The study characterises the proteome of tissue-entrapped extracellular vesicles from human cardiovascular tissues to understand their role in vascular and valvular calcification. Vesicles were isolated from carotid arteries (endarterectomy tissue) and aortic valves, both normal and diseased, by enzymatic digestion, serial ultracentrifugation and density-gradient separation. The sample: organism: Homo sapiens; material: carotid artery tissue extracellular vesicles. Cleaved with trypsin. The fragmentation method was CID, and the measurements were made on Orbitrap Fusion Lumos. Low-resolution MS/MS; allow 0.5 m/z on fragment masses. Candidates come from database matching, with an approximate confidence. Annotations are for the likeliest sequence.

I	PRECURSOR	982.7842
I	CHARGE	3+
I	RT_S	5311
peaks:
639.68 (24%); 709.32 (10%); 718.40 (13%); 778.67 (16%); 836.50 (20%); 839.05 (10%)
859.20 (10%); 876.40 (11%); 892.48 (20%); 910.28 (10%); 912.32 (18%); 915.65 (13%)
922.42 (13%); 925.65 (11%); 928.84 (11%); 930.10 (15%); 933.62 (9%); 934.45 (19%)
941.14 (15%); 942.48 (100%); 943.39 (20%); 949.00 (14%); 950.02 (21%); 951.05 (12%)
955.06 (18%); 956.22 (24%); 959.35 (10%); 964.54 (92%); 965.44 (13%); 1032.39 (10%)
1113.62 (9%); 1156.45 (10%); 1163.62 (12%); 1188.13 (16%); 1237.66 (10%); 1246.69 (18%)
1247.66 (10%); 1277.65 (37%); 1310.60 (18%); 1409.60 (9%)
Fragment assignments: 922.42 [y_8], 1277.65 [y_11 +PEE], 892.48 [y_15 2+], 1113.62 [y_19 2+], 1163.62 [b_11], 1310.60 [b_12 +F], 1409.60 [b_13 +V], 718.40 [y_6-H2O], 1032.39 [b_10-H2O]
Best candidate: NEGEGAYEAELFVM(+15.99)IPEEADYVGIER
Conf.: highly likely
Mods: oxidation on M14 | Formula: C129H192N30O47S | Mass error: +1.0 ppm | Bonds covered: 6 of 25 | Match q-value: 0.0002 | Source protein: Integrin alpha-8 (ITGA8, P53708) | Position in protein: 678-703 | Species: Homo sapiens